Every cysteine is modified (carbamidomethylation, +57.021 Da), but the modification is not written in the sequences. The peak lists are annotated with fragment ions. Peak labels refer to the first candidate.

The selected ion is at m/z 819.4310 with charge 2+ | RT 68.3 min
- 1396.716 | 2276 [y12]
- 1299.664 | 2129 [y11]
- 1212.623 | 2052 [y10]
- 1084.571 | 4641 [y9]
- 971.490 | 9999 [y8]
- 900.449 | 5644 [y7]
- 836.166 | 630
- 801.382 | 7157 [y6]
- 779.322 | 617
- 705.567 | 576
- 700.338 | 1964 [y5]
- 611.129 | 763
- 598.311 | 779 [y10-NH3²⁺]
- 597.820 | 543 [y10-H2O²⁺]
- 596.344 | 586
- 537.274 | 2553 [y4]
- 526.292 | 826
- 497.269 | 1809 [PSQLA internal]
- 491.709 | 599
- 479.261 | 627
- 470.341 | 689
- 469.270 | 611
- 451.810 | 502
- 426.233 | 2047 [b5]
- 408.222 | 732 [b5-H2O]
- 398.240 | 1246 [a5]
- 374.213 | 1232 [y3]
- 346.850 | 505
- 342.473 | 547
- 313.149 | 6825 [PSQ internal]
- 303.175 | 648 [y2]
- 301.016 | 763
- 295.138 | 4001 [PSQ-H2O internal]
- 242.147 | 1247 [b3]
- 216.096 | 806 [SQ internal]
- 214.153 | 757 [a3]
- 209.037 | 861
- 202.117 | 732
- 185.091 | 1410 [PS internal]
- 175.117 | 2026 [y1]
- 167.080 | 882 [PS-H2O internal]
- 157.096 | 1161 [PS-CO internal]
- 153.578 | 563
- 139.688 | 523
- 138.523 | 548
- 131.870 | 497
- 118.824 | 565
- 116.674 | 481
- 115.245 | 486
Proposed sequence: AGLPSQLAVTYYAQR [very strong, 99%]
Chemical formula: C74H116N20O22
Calculated monoisotopic mass: 1636.8573 Da
Precursor mass error: -6.0 ppm
Explained intensity: 83%
Cleavages seen: 12 of 14
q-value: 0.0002
Source protein: N-ethylmaleimide reductase (nemA, A0A0K2G676)
Residues: 34-48
Stretches of unproven order: A1-L3

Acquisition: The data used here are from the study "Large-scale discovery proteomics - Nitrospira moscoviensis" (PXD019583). Organism(s): Nitrospira moscoviensis. Sample conditions: run type: fraction series; strain: M-1; genome: NZ_CP011801.1; material: cells; medium: NOB mineral salts medium with nitrite; setting: membrane bioreactor, steady state; extract: soluble protein fraction, high pH reversed-phase fractionated; fraction: high pH fraction 5. The protease used was trypsin. The peptides were measured on Q Exactive.